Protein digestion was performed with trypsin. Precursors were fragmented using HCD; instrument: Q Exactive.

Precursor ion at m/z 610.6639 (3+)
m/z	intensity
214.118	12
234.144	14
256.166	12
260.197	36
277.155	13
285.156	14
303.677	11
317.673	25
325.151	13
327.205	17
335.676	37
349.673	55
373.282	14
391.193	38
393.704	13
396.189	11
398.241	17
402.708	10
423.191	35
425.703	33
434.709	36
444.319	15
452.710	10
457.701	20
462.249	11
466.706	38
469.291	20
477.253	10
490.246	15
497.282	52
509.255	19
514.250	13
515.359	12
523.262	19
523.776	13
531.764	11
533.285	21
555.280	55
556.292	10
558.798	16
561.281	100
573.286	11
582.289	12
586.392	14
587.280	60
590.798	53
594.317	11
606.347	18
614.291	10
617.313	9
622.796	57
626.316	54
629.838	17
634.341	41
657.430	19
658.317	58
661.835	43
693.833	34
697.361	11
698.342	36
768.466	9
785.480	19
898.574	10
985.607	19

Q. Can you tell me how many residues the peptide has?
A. Length: 17 residues.

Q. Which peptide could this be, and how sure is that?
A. RM[Oxidation]SVAHM[Oxidation]SLQAAAALLK [near certain]

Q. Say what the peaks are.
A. internal AAA (214.118) | internal AAL (256.166) | y2 (260.197) | internal AAAA (285.156) | internal AAAL (327.205) | b6^2+ (349.673) | y3 (373.282) | b7^2+ (423.191) | y4 (444.319) | b8-H2O^2+ (457.701) | a4 (462.249) | b8^2+ (466.706) | b4 (490.246) | b5-CH4SO (497.282) | b9-H2O^2+ (514.250) | y5 (515.359) | a5 (533.285) | b5 (561.281) | y6 (586.392) | b10^2+ (587.280) | b11-NH3^2+ (614.291) | b11^2+ (622.796) | b6-CH4SO (634.341) | y7 (657.430) | b12^2+ (658.317) | b13^2+ (693.833) | b6 (698.342) | y8-NH3 (768.466) | y8 (785.480) | y9 (898.574) | y10 (985.607)

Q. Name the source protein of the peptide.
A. Inactive rhomboid protein 2 (RHBDF2, Q6PJF5), residues 237 to 253.

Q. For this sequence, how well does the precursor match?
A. The calculated m/z equals 610.6623; accordingly, the error equals +2.6 ppm.

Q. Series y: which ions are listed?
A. y2, y3, y4, y5, y6, y7, y8, y9 and y10.